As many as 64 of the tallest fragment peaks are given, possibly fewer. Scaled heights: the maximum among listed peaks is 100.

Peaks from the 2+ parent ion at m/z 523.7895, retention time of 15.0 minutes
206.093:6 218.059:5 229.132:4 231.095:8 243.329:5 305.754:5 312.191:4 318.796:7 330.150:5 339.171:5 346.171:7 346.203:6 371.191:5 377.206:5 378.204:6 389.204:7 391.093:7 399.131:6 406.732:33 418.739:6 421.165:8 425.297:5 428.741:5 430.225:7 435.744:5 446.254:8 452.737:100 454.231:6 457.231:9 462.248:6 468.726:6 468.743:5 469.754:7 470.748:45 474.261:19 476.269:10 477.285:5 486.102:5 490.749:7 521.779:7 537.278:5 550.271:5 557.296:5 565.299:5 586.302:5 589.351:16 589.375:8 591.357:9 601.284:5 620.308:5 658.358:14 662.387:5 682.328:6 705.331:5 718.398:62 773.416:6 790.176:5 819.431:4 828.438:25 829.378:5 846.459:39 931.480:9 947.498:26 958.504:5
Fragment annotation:
718.398: y6
846.459: y7
947.498: y8
828.438: y7-18
474.261: y8(2+)
589.351: y5
476.269: y4
371.191: int(QEI)
377.206: y3
ID: VTQEIVTEK [99%]
Mods: none
Precursor mass error: -1.0 ppm
Organism: Bos taurus
Precursor neutral mass: 1045.564 Da

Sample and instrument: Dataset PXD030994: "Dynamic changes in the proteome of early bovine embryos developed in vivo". This sample is of Bos taurus origin. Sample conditions: strain: Holstein (donor dams); material: pooled embryos; setting: developed in vivo; time: blastocyst. The sample was digested using trypsin. The measurements were made on timsTOF Pro.